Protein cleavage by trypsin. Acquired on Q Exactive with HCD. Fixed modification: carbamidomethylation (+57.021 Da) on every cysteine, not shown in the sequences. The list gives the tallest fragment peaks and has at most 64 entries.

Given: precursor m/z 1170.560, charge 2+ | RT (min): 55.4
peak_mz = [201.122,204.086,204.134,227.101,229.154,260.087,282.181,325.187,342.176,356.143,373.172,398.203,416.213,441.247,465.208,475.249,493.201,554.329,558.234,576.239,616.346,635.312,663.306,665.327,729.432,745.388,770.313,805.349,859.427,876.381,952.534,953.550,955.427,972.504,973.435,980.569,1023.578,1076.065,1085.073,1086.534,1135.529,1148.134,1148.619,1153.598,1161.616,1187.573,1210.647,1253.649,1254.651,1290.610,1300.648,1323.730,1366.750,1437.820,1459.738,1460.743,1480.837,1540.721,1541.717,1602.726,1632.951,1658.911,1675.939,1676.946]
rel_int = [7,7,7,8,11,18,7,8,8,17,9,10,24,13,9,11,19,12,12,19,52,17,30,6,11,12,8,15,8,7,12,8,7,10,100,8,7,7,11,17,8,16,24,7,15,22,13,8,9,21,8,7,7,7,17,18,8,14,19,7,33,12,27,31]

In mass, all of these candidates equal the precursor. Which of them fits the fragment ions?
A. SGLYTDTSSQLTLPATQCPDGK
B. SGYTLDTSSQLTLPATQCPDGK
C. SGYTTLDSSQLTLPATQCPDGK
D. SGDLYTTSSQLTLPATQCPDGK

Answer: D, SGDLYTTSSQLTLPATQCPDGK. Matched fragment ions of the b and y series: 9 for A, 9 for B, 9 for C and 11 for D.

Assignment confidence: confident
Fragment ions: 973.44 [y9], 416.21 [y4], 1187.57 [y11], 576.24 [y5], 260.09 [b3], 1086.53 [y10], 805.35 [y7], 558.23 [y5-H2O], 398.20 [y4-H2O], 373.17 [b4], 1300.65 [y12], 1135.53 [b11-H2O], 955.43 [y9-H2O], 204.13 [y2], 282.18 [internal-LPA], 876.38 [y8]